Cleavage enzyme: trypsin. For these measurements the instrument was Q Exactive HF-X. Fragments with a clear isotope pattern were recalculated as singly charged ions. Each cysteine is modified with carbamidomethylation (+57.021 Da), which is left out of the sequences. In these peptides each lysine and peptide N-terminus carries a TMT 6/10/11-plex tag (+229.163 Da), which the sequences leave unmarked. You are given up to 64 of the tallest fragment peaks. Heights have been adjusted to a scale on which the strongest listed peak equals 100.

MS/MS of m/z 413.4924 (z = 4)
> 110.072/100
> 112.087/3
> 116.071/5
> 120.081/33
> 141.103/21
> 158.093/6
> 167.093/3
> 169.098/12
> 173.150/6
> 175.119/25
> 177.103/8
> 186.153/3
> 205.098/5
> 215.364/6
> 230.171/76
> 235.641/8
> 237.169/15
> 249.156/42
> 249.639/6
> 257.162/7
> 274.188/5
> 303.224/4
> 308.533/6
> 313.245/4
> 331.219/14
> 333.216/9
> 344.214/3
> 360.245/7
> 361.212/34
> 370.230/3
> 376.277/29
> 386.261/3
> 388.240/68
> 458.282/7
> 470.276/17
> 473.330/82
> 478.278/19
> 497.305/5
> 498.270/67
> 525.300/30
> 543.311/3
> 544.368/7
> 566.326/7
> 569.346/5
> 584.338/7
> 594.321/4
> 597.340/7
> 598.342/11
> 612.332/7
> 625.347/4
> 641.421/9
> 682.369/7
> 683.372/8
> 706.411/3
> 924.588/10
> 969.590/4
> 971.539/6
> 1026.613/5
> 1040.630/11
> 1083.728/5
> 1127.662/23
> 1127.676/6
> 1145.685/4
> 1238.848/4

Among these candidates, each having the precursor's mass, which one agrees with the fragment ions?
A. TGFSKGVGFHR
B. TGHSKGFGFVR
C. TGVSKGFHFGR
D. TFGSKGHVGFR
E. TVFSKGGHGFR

TGHSKGFGFVR (B).

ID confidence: 99%
Ions assigned:
  175.119 y1 +R
  274.188 y2 +V
  478.278 y4 +GF
  625.347 y5 +F
  682.369 y6 +G
  331.219 b1 +T
  388.240 b2 +G
  525.300 b3 +H
  612.332 b4 +S
  969.590 b5 +K
  1026.613 b6 +G
  158.093 y1-NH3
  257.162 y2-NH3
  370.230 b2-H2O
  594.321 b4-H2O
  303.224 a1
  360.245 a2
  497.305 a3
  584.338 a4
  110.072 Imm-H
  112.087 Imm-R-NH3
  120.081 Imm-F
  230.171 tag ion